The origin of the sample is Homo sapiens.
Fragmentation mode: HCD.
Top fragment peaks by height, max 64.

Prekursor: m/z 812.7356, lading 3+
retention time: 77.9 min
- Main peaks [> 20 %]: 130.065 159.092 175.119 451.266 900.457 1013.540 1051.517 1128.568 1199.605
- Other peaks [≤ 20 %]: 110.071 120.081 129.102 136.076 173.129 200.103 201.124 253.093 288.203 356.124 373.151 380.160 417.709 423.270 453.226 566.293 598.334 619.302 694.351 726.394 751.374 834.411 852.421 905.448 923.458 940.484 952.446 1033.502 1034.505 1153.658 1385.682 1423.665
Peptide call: VTLHDQGTAQWADLSSQFYLR - confident, 99%
Mods: none
Formula: C109H162N30O34
Share of listed intensity explained: 90%
Backbone bonds with an ion: 16 of 20
Protein match: Ubiquitin-like modifier-activating enzyme 1 (UBA1, P22314)
Species: Homo sapiens
Observed mass: 2435.185 Da
Annotated peaks:
175.119: y1
288.203: y2
598.334: y4
726.394: y5
900.457: y7
1013.540: y8
1128.568: y9
1199.605: y10
1385.682: y11
201.124: b2
451.266: b4
566.293: b5
694.351: b6
751.374: b7
852.421: b8
923.458: b9
1051.517: b10
619.302: b11 2+
1423.665: b13
834.411: b8-H2O
417.709: b8-H2O 2+
905.448: b9-H2O
453.226: b9-H2O 2+
1033.502: b10-H2O
173.129: a2
423.270: a4
200.103: internal-AQ
253.093: internal-HD
373.151: internal-WAD
110.071: imm(H)
120.081: imm(F)
136.076: imm(Y)
159.092: imm(W)
1034.505: b10-H2O 13C